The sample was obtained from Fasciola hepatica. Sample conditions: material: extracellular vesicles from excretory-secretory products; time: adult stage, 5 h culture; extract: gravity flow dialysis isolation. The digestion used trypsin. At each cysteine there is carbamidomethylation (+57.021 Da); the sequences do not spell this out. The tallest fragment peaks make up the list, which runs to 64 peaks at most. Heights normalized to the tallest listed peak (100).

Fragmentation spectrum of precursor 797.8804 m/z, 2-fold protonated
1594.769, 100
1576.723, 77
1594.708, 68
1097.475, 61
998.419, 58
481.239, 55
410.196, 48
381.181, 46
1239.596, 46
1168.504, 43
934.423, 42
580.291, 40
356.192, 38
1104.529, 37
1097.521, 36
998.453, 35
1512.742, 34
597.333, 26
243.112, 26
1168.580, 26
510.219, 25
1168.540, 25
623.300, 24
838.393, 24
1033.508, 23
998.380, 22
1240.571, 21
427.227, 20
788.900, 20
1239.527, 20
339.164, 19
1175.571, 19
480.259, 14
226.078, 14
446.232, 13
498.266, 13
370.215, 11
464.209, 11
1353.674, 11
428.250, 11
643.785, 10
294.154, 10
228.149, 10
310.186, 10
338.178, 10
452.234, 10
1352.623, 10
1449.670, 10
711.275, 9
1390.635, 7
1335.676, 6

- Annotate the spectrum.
  * 294.154 = y2 +M[Oxidation]K
* 381.181 = y3 +S
* 510.219 = y4 +E
* 623.300 = y5 +I
* 838.393 = y7 +SQ
* 998.419 = y8 +C
* 1097.475 = y9 +V
* 1168.540 = y10 +A
* 243.112 = b2 +QN
* 356.192 = b3 +L
* 427.227 = b4 +A
* 498.266 = b5 +A
* 597.333 = b6 +V
* 934.423 = y8-CH4SO
* 1104.529 = y10-CH4SO
* 1175.571 = y11-CH4SO
* 1449.670 = y13-NH3
* 226.078 = b2-NH3
* 338.178 = b3-H2O
* 339.164 = b3-NH3
* 410.196 = b4-NH3
* 480.259 = b5-H2O
* 481.239 = b5-NH3

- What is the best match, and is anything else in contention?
  QNLAAVCSQIESM[Oxidation]K [0.99]

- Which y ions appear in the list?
  y2, y3, y4, y5, y7, y8, y9 and y10.